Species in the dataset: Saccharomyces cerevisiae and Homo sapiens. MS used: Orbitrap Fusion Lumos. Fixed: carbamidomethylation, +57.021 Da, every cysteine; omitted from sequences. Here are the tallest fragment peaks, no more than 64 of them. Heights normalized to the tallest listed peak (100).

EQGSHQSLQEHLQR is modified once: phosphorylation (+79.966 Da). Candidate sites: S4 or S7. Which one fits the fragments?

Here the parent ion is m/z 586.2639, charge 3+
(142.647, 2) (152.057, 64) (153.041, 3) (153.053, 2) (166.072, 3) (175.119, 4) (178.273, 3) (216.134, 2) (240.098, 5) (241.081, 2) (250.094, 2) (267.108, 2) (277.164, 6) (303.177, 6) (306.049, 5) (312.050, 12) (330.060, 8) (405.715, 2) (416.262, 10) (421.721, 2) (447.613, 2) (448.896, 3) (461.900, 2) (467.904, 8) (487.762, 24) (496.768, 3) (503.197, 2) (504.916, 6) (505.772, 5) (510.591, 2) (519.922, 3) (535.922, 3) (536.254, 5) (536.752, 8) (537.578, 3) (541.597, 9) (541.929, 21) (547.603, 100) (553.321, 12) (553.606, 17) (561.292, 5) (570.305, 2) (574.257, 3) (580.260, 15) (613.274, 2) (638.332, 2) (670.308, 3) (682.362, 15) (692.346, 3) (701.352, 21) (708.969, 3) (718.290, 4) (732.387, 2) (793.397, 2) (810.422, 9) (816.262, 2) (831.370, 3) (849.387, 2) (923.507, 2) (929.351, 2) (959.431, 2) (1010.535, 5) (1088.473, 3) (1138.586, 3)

y(8)++ at 505.772, y(8) at 1010.535 and y(9) at 1138.586 can be matched with the modification on S4, but not with it on S7. Position of the modification: S4. Written out: EQGS[+79.9663]HQSLQEHLQR.

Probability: 99%
Fragment matches:
175.119 → y(1)
303.177 → y(2)
416.262 → y(3)
553.321 → y(4)
277.164 → y(4)++
682.362 → y(5)
810.422 → y(6)
405.715 → y(6)++
923.507 → y(7)
1010.535 → y(8)
505.772 → y(8)++
1138.586 → y(9)
638.332 → y(10)++
793.397 → y(6)-NH3
496.768 → y(8)-H2O++
561.292 → y(9)-NH3++
701.352 → y(12)-H3PO4++
240.098 → b(2)-H2O
241.081 → b(2)-NH3
816.262 → b(7)-H2O
849.387 → b(8)-H3PO4
929.351 → b(8)-H2O
553.606 → p-H3PO4+++
580.260 → p-H2O+++